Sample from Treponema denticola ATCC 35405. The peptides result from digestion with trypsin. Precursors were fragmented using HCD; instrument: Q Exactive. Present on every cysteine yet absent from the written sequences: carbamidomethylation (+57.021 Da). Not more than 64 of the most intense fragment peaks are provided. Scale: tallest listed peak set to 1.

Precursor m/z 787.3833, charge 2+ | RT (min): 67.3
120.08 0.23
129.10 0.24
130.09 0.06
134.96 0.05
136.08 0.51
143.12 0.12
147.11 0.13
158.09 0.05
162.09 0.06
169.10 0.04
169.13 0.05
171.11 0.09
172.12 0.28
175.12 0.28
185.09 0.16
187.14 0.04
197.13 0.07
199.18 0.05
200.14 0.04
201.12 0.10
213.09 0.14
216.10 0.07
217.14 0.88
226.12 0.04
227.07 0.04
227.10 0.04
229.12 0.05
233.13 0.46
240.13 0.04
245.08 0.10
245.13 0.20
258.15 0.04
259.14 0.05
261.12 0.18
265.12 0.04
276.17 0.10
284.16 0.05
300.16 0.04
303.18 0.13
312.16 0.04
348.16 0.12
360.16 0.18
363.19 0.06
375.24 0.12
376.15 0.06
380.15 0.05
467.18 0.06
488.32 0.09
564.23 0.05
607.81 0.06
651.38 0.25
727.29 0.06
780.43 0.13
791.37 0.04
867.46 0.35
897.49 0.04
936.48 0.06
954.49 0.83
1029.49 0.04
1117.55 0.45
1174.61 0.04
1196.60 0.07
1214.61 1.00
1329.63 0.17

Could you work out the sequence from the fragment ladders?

Precursor (2+) at m/z 787.3833: neutral mass 1572.752 Da.

Here is the y series, read from the C-terminus and starting from water plus a proton (19.018):
y1 175.12: +156.10 = R
y2 276.17: +101.05 = T
y3 375.24: +99.07 = V
y4 488.32: +113.08 = L/I
y5 651.38: +163.06 = Y
y6 780.43: +129.05 = E
y7 867.46: +87.03 = S
y8 954.49: +87.03 = S
y9 1117.55: +163.06 = Y
y10 1214.61: +97.06 = P
y11 1329.63: +115.02 = D
Last y ion to whole peptide (MH+): 244.13 = a gap that may be F + P, or L/I + M (this step gives no order)

Take a proton (1.007) as the start and read the b series from the N-terminus:
b2 245.13: +244.12 = a gap that may be F + P, or L/I + M (this step gives no order)
b3 360.16: +115.03 = D

That gives {244.12}DPYSSEYLVTR; these steps do not settle the rest. L is written for L/I.

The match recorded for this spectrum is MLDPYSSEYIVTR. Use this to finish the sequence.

ML accounts for the 244.12 gap (calc. 244.125).
Peptide mass: 1572.749 Da (calculated).

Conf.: 0.99
What each peak is: 136.08 (imm. Y); 158.09 (y_1-NH3); 175.12 (y_1); 185.09 (internal DP-CO); 201.12 (internal VT); 213.09 (internal DP); 217.14 (a_2); 229.12 (internal LD); 233.13 (internal PY-CO); 245.13 (b_2); 259.14 (y_2-NH3); 261.12 (internal PY); 276.17 (y_2); 348.16 (internal PYS); 360.16 (b_3); 375.24 (y_3); 376.15 (internal DPY); 380.15 (internal SEY); 467.18 (internal YSSE); 488.32 (y_4); 564.23 (internal PYSSE); 607.81 (y_10 2+); 651.38 (y_5); 780.43 (y_6); 867.46 (y_7); 936.48 (y_8-H2O); 954.49 (y_8); 1117.55 (y_9); 1196.60 (y_10-H2O); 1214.61 (y_10); 1329.63 (y_11)